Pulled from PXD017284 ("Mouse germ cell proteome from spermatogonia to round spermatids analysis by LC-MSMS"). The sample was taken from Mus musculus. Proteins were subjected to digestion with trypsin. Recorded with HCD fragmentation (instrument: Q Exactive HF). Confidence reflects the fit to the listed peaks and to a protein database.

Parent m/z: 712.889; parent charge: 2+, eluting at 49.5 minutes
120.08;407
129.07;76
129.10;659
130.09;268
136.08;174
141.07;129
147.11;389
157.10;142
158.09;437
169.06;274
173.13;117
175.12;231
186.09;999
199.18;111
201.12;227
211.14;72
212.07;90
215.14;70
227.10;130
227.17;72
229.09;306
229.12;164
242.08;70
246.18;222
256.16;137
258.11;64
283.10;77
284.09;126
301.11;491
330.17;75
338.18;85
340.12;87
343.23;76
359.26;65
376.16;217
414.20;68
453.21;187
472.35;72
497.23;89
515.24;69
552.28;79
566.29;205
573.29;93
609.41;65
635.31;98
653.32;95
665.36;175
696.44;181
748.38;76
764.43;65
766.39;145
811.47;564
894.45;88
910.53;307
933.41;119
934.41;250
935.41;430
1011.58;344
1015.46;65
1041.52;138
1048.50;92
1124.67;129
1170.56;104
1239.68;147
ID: NADLTVN[Deamidated]SHLIVK 99%
Chemical formula: C62H105N17O21 | Calculated monoisotopic mass: 1423.7671 Da | Matched intensity: 65% | Backbone bonds with an ion: 11 of 12 | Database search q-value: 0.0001 | Taxon: Mus musculus | Precursor neutral mass: 1423.763 Da | Order not shown by the fragments: N1-A2
Explained peaks:
147.11  y1+
246.18  y2+
359.26  y3+
472.35  y4+
609.41  y5+
696.44  y6+
811.47  y7+
910.53  y8+
1011.58  y9+
1124.67  y10+
1239.68  y11+
186.09  b2+
301.11  b3+
414.20  b4+
515.24  b5+
129.10  y1-H2O+
130.09  y1-NH3+
169.06  b2-NH3+
283.10  b3-H2O+
284.09  b3-NH3+
497.23  b5-H2O+
935.41  b9-H2O+
1048.50  b10-H2O+
158.09  a2+
173.13  int(TV-CO)
199.18  int(LI-CO)
201.12  int(TV)
215.14  int(LT)
227.17  int(LI)
229.12  int(DL)
330.17  int(DLT)
338.18  int(SHL)
340.12  int(N[Deamidated]SH)
453.21  int(N[Deamidated]SHL)